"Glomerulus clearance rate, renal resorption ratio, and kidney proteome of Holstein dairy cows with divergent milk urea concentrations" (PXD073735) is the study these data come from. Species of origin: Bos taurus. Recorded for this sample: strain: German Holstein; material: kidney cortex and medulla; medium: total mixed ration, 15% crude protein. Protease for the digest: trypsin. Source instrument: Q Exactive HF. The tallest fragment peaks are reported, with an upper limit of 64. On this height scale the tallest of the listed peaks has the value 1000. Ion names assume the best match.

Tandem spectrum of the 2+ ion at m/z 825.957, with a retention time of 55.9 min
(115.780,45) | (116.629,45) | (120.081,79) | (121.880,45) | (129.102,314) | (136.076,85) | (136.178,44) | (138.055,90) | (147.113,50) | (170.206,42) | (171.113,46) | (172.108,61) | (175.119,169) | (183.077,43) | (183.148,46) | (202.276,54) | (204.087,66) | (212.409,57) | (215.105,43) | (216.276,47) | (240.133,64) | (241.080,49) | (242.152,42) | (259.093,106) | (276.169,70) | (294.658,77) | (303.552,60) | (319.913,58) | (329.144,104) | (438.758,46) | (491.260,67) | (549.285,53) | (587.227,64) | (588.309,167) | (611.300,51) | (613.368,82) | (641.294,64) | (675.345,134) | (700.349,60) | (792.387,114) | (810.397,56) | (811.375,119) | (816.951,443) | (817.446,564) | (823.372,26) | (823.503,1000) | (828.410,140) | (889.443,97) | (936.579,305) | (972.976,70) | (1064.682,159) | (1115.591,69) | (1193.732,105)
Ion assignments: 175.119: y1, 613.368: y5, 823.503: y7, 936.579: y8, 1064.682: y9, 1193.732: y10, 329.144: b3, 587.227: b5, 828.410: b7, 183.077: b2-17, 810.397: b7-18, 811.375: b7-17, 172.108: a2, 816.951: precursor-18^2+, 817.446: precursor-17^2+, 241.080: int. EE-18, 259.093: int. EE
Candidate peptides:
* QAEEEKLPLPELVR - 99%
Mods: none
Chemical formula: C73H123N19O24
Calculated monoisotopic mass: 1649.8988 Da
Backbone bonds with an ion: 7 of 13
Protein match: Ubiquitin carboxyl-terminal hydrolase (USP5, F1N3P2)
Organism: Bos taurus
Observed mass: 1649.899 Da
Residues whose order the peaks leave open: Q1-E3, P8-L9, P10-V13